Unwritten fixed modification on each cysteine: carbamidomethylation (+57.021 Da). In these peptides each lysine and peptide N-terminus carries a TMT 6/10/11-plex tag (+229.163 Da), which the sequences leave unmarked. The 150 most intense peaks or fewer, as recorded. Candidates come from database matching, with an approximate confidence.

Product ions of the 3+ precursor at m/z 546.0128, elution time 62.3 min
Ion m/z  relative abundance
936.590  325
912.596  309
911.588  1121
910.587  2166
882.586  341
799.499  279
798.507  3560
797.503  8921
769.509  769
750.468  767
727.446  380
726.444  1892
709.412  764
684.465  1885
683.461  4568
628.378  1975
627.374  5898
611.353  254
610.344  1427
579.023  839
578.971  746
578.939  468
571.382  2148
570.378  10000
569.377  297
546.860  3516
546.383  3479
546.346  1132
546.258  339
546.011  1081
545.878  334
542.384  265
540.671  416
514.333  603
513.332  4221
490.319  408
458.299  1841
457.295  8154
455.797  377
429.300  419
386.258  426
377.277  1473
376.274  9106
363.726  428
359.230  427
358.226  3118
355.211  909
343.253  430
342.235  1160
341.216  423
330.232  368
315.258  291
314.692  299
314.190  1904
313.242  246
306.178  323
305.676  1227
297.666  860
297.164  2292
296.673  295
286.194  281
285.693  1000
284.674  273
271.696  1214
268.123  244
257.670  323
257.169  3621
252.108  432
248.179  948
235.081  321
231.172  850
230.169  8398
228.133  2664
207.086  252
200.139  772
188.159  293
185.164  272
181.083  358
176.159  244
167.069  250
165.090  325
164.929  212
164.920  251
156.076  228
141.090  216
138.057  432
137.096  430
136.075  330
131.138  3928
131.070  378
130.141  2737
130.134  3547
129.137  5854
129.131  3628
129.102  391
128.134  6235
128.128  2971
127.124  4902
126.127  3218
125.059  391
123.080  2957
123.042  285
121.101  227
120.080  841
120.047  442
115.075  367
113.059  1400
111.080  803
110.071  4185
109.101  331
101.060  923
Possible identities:
- QVIINLVNHK (prob. 99%)
Molecular formula: C69[13C]8H132N18[15N]2O18; Calculated monoisotopic mass: 1635.0238 Da; Precursor error: -4.4 ppm; Explained intensity: 80%; Bond coverage: 9 of 9; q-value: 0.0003; Source protein: Phosphatidylinositol-3-phosphatase SAC1 (Sacm1l, Q9EP69); Taxon: Mus musculus; Observed mass: 1635.017 Da; Residues the ladder does not order: none
Peak annotations:
y1: 376.274
y2: 513.332
y2 2+: 257.169
y3: 627.374
y3 2+: 314.190
y4: 726.444
y4 2+: 363.726
b1: 358.226
b2: 457.295
b3: 570.378
b4: 683.461
b5: 797.503
b6: 910.587
y3-NH3: 610.344
y3-NH3 2+: 305.676
y4-NH3: 709.412
y4-NH3 2+: 355.211
a1: 330.232
a2: 429.300
a3: 542.384
a5: 769.509
a6: 882.586
precursor 3+: 546.011
internal-IN-CO: 200.139
internal-IN: 228.133
internal-NH: 252.108
internal-IIN: 341.216
immonium H: 110.071
cleaved tag: 230.169
reporter ion: 126.127
reporter ion: 127.124
reporter ion: 128.128
reporter ion: 128.134
reporter ion: 129.131
reporter ion: 129.137
reporter ion: 130.134
reporter ion: 130.141
reporter ion: 131.138
cleaved tag isotope: 231.172
y2 2+ isotope: 257.670
y3-NH3 2+ isotope: 306.178
y3 2+ isotope: 314.692
b1 isotope: 359.230
y1 isotope: 377.277
b2 isotope: 458.299
y2 isotope: 514.333
precursor 3+ isotope: 546.346
b3 isotope: 571.382
y3-NH3 isotope: 611.353
y3 isotope: 628.378
b4 isotope: 684.465
y4 isotope: 727.446
b5 isotope: 798.507
b6 isotope: 911.588
b6 2nd isotope: 912.596

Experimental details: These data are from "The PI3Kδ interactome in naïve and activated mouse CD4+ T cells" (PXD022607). organism=Mus musculus. Sample conditions: material: CD4+ T cell blasts; extract: streptavidin affinity purification; mixed: p110δ-AviTag vs control pull-down, unstimulated vs TCR-stimulated. Proteolysis was carried out with trypsin. MS/MS on Q Exactive Plus, fragmentation by HCD.